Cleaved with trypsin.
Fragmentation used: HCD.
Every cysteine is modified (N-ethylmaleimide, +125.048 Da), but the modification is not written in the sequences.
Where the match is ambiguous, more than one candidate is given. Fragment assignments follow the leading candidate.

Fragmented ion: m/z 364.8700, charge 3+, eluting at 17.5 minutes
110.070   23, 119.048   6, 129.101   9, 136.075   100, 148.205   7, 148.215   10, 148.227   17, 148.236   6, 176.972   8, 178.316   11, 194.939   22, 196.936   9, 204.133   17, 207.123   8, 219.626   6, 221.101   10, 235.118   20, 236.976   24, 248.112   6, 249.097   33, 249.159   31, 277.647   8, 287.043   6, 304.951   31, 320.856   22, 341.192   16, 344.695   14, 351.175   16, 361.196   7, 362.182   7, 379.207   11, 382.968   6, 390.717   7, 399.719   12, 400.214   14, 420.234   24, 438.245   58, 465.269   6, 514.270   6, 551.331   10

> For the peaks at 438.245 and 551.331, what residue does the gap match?
Gap: 113.086 | Match: leucine or isoleucine (L/I) | Residue mass: 113.084

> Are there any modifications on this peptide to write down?
Nope.

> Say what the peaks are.
204.13 [y2 +GK]; 341.19 [y3 +H]; 438.25 [y4 +P]; 219.63 [y4^2+]; 551.33 [y5 +I]; 344.70 [y6^2+ +H]; 465.27 [y8^2+ +IQ]; 129.10 [y1-18]; 420.23 [y4-18]; 400.21 [y7-17^2+]; 249.16 [a2]; 207.12 [int PH-28]; 235.12 [int PH]; 379.21 [int IQH]; 110.07 [imm(H)]; 136.08 [imm(Y)]

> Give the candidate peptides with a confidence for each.
YIQHIPHGK, 99%

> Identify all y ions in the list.
y2, y3, y4, y5, y6 and y8.

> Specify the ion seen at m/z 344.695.
m/z 344.695, ion y6^2+, the last 6 residues (HIPHGK), charge 2+.